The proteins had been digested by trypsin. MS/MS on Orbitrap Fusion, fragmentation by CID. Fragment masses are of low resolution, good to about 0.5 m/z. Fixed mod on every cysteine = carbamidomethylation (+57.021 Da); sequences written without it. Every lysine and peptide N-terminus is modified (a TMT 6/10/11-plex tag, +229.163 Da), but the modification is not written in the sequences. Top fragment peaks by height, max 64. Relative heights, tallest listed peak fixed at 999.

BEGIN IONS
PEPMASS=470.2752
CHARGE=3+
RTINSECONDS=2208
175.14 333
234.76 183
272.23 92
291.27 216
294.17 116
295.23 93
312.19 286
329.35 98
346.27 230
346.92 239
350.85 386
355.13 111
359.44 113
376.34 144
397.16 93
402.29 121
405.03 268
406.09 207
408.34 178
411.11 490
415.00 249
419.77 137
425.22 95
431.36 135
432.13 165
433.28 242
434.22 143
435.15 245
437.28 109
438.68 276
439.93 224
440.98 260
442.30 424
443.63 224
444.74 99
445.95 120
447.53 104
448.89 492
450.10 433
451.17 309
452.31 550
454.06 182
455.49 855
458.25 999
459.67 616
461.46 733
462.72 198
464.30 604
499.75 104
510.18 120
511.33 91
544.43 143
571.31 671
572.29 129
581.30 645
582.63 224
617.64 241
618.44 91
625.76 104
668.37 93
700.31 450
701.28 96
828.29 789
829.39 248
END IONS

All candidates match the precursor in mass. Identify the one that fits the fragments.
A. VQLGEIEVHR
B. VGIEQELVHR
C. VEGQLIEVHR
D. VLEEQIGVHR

Answer: D, VLEEQIGVHR. The b and y ions that match come to 6 for A, 7 for B, 7 for C and 14 for D.

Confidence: 0.99
Peak annotations: y_1 = 175.14; y_4++ = 234.76; y_5++ = 291.27; y_2 = 312.19; b_1 = 329.35; y_3 = 411.11; b_5++ = 415.00; y_7++ = 419.77; b_2 = 442.30; p-H2O+++ = 464.30; b_7++ = 499.75; b_3 = 571.31; b_3 iso1 = 572.29; y_5 = 581.30; b_4 = 700.31; b_4 iso1 = 701.28; b_5 = 828.29; b_5 iso1 = 829.39